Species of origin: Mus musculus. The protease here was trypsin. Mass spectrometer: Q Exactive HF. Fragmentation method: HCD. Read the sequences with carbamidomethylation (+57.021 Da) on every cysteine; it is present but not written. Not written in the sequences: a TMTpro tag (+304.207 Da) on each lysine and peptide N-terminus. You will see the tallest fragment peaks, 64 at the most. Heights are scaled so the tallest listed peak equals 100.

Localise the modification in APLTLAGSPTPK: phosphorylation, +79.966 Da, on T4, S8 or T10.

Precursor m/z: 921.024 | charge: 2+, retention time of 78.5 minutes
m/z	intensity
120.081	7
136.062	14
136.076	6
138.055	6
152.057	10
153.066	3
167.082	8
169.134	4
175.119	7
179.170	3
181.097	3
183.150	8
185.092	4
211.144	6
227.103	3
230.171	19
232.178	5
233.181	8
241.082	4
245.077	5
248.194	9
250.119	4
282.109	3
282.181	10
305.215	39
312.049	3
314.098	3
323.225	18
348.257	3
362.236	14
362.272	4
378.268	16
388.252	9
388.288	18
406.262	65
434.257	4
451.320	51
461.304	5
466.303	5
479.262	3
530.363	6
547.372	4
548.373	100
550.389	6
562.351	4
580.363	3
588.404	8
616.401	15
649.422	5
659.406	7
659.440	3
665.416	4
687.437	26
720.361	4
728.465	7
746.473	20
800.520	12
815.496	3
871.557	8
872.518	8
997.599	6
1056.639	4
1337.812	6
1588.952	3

The position is S8, as in APLTLAGS[Phospho]PTPK. ion(s): y3 at 649.422 and y4 at 746.473 | fits: S8 | does not fit: T10. Checked against b4 at 687.437, b5 at 800.520 and b6 at 871.557: S8 fits, no fit for T4.

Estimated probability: 99%
Ions assigned: whole tag at 305.22, a1 at 348.26, y1 at 451.32, y2-H2O at 530.36, y2 at 548.37, y3 at 649.42, a4 at 659.44, b4 at 687.44, y4-H2O at 728.47, y4 at 746.47, b5 at 800.52, y5-H3PO4 at 815.50, b6 at 871.56, y6-H3PO4 at 872.52, b8-H3PO4 at 997.60, y8-H3PO4 at 1056.64